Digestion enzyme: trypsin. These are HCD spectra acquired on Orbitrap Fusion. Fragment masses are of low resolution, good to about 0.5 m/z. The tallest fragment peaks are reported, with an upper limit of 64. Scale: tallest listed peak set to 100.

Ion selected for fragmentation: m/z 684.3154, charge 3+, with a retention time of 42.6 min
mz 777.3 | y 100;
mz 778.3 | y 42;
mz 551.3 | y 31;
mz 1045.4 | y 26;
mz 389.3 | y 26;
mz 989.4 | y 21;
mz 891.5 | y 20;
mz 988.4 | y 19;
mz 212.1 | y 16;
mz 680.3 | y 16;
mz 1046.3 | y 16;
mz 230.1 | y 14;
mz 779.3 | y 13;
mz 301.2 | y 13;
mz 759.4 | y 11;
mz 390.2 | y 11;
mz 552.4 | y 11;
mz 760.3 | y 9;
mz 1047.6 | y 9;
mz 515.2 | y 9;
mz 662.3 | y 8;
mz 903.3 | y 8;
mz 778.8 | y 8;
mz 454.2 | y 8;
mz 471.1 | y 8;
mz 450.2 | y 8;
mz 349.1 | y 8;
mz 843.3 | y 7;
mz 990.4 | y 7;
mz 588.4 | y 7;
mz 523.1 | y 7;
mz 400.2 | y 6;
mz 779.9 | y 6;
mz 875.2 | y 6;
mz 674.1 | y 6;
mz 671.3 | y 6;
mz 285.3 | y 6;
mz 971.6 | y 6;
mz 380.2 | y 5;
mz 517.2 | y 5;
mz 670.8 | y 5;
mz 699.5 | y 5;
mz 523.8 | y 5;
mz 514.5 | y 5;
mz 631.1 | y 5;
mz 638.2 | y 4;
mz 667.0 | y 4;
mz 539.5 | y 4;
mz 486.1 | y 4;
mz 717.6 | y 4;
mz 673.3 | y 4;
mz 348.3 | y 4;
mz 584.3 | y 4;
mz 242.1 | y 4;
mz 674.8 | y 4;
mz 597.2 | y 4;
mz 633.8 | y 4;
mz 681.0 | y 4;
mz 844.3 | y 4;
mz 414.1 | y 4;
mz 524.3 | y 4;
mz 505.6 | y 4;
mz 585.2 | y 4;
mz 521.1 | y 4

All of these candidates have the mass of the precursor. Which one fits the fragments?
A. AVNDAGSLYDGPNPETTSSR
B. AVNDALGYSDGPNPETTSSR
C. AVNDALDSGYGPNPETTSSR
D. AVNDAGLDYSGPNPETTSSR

(C)
Matched b and y ions by option: 15 for A, 15 for B, 17 for C and 14 for D.

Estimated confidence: 0.99
Ion assignments: y_3 at 349.1, y_7^2 at 389.3, b_4 at 400.2, y_4 at 450.2, b_5-17 at 454.2, b_5 at 471.1, y_5 at 551.3, y_5 13C at 552.4, b_6 at 584.3, y_6-18 at 662.3, a_7 at 671.3, y_6 at 680.3, y_7-18 at 759.4, y_7 at 777.3, y_7 13C at 778.3, b_9 at 843.3, b_9 13C at 844.3, y_8 at 891.5, y_9 at 988.4, b_10-17 at 989.4, y_10 at 1045.4, y_10 13C at 1046.3